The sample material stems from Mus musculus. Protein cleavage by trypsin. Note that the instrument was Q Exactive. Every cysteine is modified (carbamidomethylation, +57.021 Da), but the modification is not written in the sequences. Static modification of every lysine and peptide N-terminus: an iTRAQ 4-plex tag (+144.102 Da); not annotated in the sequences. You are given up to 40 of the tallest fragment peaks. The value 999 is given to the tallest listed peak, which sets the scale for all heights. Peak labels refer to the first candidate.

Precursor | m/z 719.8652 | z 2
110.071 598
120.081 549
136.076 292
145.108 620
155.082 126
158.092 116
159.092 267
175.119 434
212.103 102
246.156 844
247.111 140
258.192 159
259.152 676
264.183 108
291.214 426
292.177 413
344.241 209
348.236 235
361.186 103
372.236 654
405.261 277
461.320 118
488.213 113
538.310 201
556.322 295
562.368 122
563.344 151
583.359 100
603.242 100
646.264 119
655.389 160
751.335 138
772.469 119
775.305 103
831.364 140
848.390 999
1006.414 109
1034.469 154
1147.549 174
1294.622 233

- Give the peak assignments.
  immonium F at 120.081; tag ion at 145.108; int(PG) at 155.082; y1-17 at 158.092; immonium W at 159.092; y1 at 175.119; y2 at 246.156; a1 at 264.183; b1 at 292.177; y3 at 361.186; b2 at 405.261; int(PGFGE) at 488.213; a3 at 563.344; int(PGFGEN(+0.98)) at 603.242; y7 at 751.335; y8-17 at 831.364; y8 at 848.390; y9 at 1034.469; y10 at 1147.549

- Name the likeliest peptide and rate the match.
    FLWPGFGEN(+0.98)AR, almost certain